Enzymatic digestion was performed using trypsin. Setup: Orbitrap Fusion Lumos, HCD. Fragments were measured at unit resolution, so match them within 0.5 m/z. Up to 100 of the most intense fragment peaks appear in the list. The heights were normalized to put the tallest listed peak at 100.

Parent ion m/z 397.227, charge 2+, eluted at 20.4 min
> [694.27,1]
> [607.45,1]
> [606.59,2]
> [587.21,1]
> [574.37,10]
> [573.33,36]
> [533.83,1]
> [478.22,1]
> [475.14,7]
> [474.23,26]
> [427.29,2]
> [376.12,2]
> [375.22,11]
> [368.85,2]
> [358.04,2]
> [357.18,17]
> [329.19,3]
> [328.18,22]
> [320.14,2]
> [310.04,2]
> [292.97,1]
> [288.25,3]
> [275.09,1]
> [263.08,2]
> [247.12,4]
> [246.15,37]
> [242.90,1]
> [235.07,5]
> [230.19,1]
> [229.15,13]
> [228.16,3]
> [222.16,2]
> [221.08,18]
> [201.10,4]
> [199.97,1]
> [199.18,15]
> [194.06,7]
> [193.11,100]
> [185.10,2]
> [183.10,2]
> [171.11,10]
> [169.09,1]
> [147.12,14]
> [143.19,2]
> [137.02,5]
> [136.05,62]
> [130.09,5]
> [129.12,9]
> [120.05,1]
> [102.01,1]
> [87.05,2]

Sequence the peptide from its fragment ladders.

A precursor at m/z 397.227 with charge 2+ means a neutral mass of 792.439 Da.

y ladder, starting at 19.018 for water plus a proton, read from the C-terminus:
y1 147.12: +128.10 = K/Q
y2 246.15: +99.03 = V
y3 375.22: +129.07 = E
y4 474.23: +99.01 = V
y5 573.33: +99.10 = V
From the final y ion to the whole peptide (MH+): 220.12 = a gap that may be G + Y (this step gives no order)

For the b series, read from the N-terminus and start from a proton (1.007):
b2 221.08: +220.07 = a gap that may be G + Y (this step gives no order)
b3 320.14: +99.06 = V

Together the steps give <220.07>VVEV(K/Q), with each open stretch written as its mass.

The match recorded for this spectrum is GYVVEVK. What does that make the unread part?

220.07: GY, 220.085 by calculation
Its calculated mass is 792.438 Da, and the precursor gives 792.439.

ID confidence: 99%
Annotated peaks:
y1 147.12
y2 246.15
y3 375.22
y4 474.23
y5 573.33
y6²⁺ 368.85
b2 221.08
b3 320.14
y1-H2O 129.12
y2-H2O 228.16
y2-NH3 229.15
y3-H2O 357.18
a2 193.11
Imm-Y 136.05
y3-H2O M+1 358.04
y3 M+1 376.12
y4 M+1 475.14
y5 M+1 574.37